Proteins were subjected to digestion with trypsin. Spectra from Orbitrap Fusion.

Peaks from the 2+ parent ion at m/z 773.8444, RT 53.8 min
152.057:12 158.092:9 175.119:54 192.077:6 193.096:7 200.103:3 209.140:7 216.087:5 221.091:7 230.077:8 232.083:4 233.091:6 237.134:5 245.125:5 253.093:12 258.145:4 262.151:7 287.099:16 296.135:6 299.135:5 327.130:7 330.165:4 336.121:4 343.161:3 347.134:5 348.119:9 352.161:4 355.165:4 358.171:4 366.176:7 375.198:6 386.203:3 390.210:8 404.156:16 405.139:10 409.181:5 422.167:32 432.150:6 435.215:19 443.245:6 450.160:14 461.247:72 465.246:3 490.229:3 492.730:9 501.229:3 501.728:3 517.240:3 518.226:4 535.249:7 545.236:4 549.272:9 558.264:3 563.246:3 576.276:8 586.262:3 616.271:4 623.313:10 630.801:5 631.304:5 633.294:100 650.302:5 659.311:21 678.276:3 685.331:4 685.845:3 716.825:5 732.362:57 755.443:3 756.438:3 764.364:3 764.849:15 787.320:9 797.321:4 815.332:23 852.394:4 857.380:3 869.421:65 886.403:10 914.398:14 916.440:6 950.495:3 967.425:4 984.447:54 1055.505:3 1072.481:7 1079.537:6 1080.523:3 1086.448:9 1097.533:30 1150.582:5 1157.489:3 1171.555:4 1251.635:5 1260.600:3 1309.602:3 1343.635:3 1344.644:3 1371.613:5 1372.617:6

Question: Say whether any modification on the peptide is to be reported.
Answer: None to report.

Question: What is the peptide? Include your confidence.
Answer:
1) GGDGYLDHVGDAQSR [confident, 99%]

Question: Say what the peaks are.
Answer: 158.092 = y_1-NH3, 175.119 = y_1, 193.096 = int(GY-CO), 200.103 = int(AQ), 209.140 = int(HV-CO), 221.091 = int(GY), 230.077 = b_3, 237.134 = int(HV), 245.125 = y_2-NH3, 253.093 = int(DH), 262.151 = y_2, 287.099 = b_4, 336.121 = int(DGY), 343.161 = int(VGDA), 352.161 = int(DHV), 358.171 = y_7-NH3^2, 366.176 = int(LDH), 390.210 = y_3, 409.181 = int(DHVG), 422.167 = a_5, 432.150 = b_5-H2O, 435.215 = y_8^2, 450.160 = b_5, 461.247 = y_4, 465.246 = int(LDHV), 492.730 = y_9^2, 535.249 = a_6, 545.236 = b_6-H2O, 549.272 = y_10^2, 558.264 = y_5-H2O, 563.246 = b_6, 576.276 = y_5, 616.271 = y_6-NH3, 630.801 = y_11^2, 631.304 = y_11^2 iso1, 633.294 = y_6, 650.302 = y_12-H2O^2, 659.311 = y_12^2, 678.276 = b_7, 716.825 = y_13^2, 732.362 = y_7, 764.849 = precursor-H2O^2, 797.321 = b_8-H2O, 815.332 = b_8, 852.394 = y_8-NH3, 869.421 = y_8, 886.403 = a_9, 914.398 = b_9, 967.425 = y_9-NH3, 984.447 = y_9, 1086.448 = b_11, 1097.533 = y_10, 1157.489 = b_12, 1260.600 = y_11

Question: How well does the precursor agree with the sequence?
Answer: Calc. m/z 773.8477, error -4.2 ppm.

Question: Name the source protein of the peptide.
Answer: Glucose-6-phosphate 1-dehydrogenase (zwf-2, Q5LP19, Ruegeria pomeroyi), residues 290 to 304.